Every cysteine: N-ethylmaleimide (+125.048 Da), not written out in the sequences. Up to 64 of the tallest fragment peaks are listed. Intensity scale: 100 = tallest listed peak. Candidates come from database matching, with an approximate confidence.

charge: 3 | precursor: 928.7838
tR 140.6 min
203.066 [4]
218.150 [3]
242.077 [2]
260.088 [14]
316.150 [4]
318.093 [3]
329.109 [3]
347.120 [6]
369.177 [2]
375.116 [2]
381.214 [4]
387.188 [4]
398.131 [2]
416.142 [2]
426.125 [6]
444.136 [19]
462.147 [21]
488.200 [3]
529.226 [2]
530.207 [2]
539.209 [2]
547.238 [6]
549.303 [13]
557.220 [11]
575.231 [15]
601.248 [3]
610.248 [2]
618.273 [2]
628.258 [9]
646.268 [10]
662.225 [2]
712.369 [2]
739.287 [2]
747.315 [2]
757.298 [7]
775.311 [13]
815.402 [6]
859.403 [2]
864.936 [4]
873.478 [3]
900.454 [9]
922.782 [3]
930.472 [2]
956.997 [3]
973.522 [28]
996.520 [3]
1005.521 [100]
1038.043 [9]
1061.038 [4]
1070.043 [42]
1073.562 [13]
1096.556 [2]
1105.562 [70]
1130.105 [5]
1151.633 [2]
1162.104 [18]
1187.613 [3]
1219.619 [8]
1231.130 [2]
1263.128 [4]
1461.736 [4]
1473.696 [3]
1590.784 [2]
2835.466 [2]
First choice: SGDSDLAEPIAVRPTSETVM[Oxidation]YPAYAK
Confidence in the match: firm
Modified residues: oxidation on M20
Chemical formula: C121H190N30O43S
Calculated mass: 2783.3324 Da
Error: -1.0 ppm
Explained intensity: 92%
Bonds covered: 16 of 25
Order not fixed by the main ion series: S1-D3, P14-V19, P22-A23, A25-K26
Peak annotations: 1005.521 -> y18^2+; 1105.562 -> y20^2+; 1070.043 -> y19^2+; 973.522 -> y18-CH4SO^2+; 462.147 -> b5; 444.136 -> b5-H2O; 1162.104 -> y21^2+; 575.231 -> b6; 260.088 -> b3; 1073.562 -> y20-CH4SO^2+; 775.311 -> b8; 549.303 -> y5; 557.220 -> b6-H2O; 646.268 -> b7; 1038.043 -> y19-CH4SO^2+; 900.454 -> y16^2+; 628.258 -> b7-H2O; 1219.619 -> y22^2+; 757.298 -> b8-H2O; 347.120 -> b4; 547.238 -> a6; 815.402 -> y14^2+; 1130.105 -> y21-CH4SO^2+; 1263.128 -> y23^2+; 864.936 -> y15^2+; 316.150 -> internal SDL; 381.214 -> y3; 203.066 -> internal DS; 1061.038 -> y19-H2O^2+; 387.188 -> internal SDLA; 1187.613 -> y22-CH4SO^2+; 218.150 -> y2; 318.093 -> internal DSD; 1473.696 -> y13; 329.109 -> b4-H2O; 996.520 -> y18-H2O^2+; 956.997 -> y17^2+; 922.782 -> precursor-H2O^3+; 712.369 -> y6; 1231.130 -> y23-CH4SO^2+; 618.273 -> a7; 859.403 -> y7; 242.077 -> b3-H2O; 375.116 -> internal GDSD; 1096.556 -> y20-H2O^2+; 747.315 -> a8

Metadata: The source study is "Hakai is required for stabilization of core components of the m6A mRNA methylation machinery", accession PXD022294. Sample from Drosophila melanogaster. Protease: trypsin. Spectra were acquired by HCD fragmentation; the instrument was Q Exactive Plus.